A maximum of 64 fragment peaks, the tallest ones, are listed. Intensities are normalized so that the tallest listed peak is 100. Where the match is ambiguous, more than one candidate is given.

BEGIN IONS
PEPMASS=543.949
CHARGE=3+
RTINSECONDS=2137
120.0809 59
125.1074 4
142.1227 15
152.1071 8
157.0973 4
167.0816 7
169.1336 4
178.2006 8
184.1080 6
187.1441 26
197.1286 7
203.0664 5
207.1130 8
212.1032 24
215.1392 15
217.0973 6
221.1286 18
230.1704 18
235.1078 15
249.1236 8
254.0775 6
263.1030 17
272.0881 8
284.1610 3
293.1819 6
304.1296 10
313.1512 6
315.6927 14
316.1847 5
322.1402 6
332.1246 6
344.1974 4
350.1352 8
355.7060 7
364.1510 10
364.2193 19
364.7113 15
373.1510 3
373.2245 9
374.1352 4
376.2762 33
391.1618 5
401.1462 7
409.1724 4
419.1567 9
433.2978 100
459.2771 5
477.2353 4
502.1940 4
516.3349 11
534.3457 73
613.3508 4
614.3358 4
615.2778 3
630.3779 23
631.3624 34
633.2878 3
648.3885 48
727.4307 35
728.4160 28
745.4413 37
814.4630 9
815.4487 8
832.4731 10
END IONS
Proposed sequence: LTFDSSFSPNTGK[+229.1629]
How sure: 99%
Elemental formula: C70[13C]4H113N16[15N]O24
Intensity explained: 86%
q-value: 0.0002
Protein: Non-selective voltage-gated ion channel VDAC1 (Vdac1, Q60932)
Protein's organism: Mus musculus
Observed mass: 1628.825 Da
Order not fixed by the main ion series: L1-T2, F3-D4, S5-F7
Assigned peaks: 120.0809 immonium F; 184.1080 int(PN-28); 187.1441 a2; 197.1286 b2-18; 203.0664 int(DS); 207.1130 int(SF-28); 212.1032 int(PN); 215.1392 b2; 217.0973 int(SF-18); 221.1286 int(TF-28); 230.1704 cleaved tag; 235.1078 int(SF); 249.1236 int(TF); 263.1030 int(FD); 304.1296 int(SSF-18); 313.1512 int(PNT); 315.6927 y4-18(2+); 316.1847 y4-17(2+); 322.1402 int(SSF); 332.1246 int(FDS-18); 344.1974 b3-18; 350.1352 int(FDS); 364.1510 int(TFD); 364.2193 y5-18(2+); 364.7113 y5-17(2+); 373.2245 y5(2+); 376.2762 y1; 409.1724 int(SSFS); 433.2978 y2; 477.2353 b4; 516.3349 y3-18; 534.3457 y3; 630.3779 y4-18; 631.3624 y4-17; 633.2878 b6-18; 648.3885 y4; 727.4307 y5-18; 728.4160 y5-17; 745.4413 y5; 814.4630 y6-18; 815.4487 y6-17; 832.4731 y6

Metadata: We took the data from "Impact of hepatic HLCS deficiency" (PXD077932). Material from Mus musculus was analysed. Cleaved with trypsin. The spectra come from Orbitrap Fusion Lumos, and fragmentation was by HCD.